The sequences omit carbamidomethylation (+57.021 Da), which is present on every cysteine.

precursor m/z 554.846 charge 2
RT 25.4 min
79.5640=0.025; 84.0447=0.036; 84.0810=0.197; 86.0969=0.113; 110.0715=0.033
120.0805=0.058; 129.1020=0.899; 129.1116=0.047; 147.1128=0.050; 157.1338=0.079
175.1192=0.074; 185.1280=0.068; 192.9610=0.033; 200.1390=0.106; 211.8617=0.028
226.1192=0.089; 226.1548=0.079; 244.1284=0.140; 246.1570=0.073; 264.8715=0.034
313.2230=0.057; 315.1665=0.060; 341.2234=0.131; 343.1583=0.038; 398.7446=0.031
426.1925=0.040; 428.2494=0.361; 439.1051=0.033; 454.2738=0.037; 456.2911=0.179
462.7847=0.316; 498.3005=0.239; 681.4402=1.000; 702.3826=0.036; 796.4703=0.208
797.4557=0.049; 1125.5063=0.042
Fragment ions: 175.12 (y1) | 456.29 (y4) | 681.44 (y6) | 341.22 (y6^2+) | 796.47 (y7) | 462.78 (y8^2+) | 498.30 (y9^2+) | 185.13 (b2) | 313.22 (b3) | 428.25 (b4) | 454.27 (y8-17^2+) | 157.13 (a2) | 200.14 (int(AK)) | 226.15 (int(PK)) | 244.13 (int(KD)) | 315.17 (int(AKD)) | 84.08 (immonium K-17) | 86.10 (immonium L/I) | 129.11 (immonium R)
Best hit: LAKDPKPAIR
Certainty: 0.99
PTMs: none
Cleavages seen: 6 of 9
Protein: Nondiscriminating glutamyl-tRNA synthetase EARS2, mitochondrial (EARS2, Q5JPH6)
Location: 179-188

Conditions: The study's record names Homo sapiens and Mus musculus. Proteolysis: trypsin. Data acquired on Q Exactive.